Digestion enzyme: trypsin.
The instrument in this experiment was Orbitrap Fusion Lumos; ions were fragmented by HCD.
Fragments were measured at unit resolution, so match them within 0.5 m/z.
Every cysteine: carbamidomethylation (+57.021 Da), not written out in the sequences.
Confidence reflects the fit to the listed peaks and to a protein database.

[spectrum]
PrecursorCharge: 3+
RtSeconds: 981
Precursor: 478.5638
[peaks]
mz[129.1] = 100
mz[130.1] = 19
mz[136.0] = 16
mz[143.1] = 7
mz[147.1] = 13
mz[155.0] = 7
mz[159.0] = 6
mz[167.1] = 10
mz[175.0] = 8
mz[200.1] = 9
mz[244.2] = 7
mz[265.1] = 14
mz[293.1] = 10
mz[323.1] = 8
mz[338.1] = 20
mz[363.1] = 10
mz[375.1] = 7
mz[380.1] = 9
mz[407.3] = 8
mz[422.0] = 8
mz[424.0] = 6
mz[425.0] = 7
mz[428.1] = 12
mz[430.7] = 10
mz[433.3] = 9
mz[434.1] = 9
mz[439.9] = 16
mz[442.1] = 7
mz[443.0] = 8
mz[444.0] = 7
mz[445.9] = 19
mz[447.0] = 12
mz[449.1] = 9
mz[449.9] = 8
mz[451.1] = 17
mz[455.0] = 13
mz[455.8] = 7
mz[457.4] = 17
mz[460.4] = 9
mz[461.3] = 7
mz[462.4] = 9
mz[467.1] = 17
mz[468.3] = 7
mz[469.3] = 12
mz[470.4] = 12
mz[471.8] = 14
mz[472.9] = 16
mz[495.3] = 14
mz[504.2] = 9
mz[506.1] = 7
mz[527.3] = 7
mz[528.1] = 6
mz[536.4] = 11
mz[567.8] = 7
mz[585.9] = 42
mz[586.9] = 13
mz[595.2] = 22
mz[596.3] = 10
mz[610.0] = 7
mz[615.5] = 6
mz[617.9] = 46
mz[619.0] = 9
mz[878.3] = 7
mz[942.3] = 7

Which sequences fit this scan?
AKYEEAM(+15.99)KEYR, 99%

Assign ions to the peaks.
617.9 -> y9++; 595.2 -> y4; 338.1 -> y2; 467.1 -> y3; 136.0 -> imm(Y); 471.8 -> y7++; 455.0 -> y10+++; 536.4 -> y8++; 596.3 -> y4 iso1; 363.1 -> b3; 200.1 -> b2; 175.0 -> y1; 407.3 -> y6++; 527.3 -> y8-H2O++; 942.3 -> y7